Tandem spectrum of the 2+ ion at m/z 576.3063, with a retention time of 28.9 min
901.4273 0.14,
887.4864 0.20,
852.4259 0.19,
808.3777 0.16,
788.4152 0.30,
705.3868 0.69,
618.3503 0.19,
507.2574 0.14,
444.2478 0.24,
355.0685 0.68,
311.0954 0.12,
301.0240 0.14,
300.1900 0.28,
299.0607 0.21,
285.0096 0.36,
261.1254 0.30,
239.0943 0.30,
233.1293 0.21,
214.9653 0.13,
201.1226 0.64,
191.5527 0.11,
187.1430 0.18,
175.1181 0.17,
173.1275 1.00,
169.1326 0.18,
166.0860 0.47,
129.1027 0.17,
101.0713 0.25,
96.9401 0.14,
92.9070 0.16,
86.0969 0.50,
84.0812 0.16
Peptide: SIVM[Oxidation]SGATTIR
Estimated confidence: 99%
Elemental formula: C47H86N14O17S
Theoretical neutral mass: 1150.6016 Da
Mass error: -3.1 ppm
Explained intensity: 42%
Bond coverage: 5 of 10
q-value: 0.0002
Stretches of unproven order: S1-I2, G6-I10
Identified fragments:
86.0969: L/I immonium
173.1275: a(2)
175.1181: y(1)
201.1226: b(2)
300.1900: b(3)
618.3503: y(6)
705.3868: y(7)
852.4259: y(8)
887.4864: y(9)-CH4SO

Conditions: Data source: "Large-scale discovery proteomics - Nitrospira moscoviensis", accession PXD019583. Organism of origin: Nitrospira moscoviensis. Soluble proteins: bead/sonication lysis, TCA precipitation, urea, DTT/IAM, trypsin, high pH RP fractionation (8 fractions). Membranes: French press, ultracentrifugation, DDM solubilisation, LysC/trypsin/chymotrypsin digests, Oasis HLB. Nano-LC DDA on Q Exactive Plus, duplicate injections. Conditions of this sample: run type: fraction series; strain: M-1; genome: NZ_CP011801.1; material: cells; medium: NOB mineral salts medium with nitrite; setting: membrane bioreactor, steady state; extract: soluble protein fraction, high pH reversed-phase fractionated; fraction: high pH fraction 5. The digesting enzyme was trypsin.